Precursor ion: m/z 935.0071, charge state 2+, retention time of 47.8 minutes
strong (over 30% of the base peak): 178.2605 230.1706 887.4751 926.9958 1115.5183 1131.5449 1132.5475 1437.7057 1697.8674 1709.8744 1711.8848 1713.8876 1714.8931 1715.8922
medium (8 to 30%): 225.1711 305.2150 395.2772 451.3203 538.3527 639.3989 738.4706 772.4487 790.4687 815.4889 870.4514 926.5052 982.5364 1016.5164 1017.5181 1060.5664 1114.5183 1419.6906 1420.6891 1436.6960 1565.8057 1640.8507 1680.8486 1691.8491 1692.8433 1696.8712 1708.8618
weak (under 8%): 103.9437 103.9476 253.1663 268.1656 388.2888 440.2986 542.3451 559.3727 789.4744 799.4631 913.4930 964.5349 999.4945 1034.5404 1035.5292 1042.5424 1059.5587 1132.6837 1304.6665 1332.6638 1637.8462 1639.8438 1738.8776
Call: RIGIFGQDEDVTSK[TMTpro], 99%
Mods: a TMTpro tag on K14
Theoretical neutral mass: 1867.9964 Da
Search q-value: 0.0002
Observed mass: 1868.000 Da
Residues the ladder does not order: R1-I4, F5-Q7
Ions assigned: y1 at 451.3203, y2 at 538.3527, y3 at 639.3989, y4 at 738.4706, y6 at 982.5364, b4 at 440.2986, b7 at 772.4487, b8 at 887.4751, b9 at 1016.5164, b10 at 1131.5449, y6-H2O at 964.5349, b2-NH3 at 253.1663, b8-NH3 at 870.4514, b9-NH3 at 999.4945, b10-NH3 at 1114.5183, tag ion at 305.2150, b10-NH3 iso1 at 1115.5183, b10 iso1 at 1132.5475

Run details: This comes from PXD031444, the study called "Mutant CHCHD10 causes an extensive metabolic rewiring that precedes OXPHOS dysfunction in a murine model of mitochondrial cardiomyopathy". The sample was taken from Mus musculus. Recorded for this sample: material: heart. Peptides were produced with trypsin as the protease. Instrument: Orbitrap Fusion Lumos (fragmentation by HCD).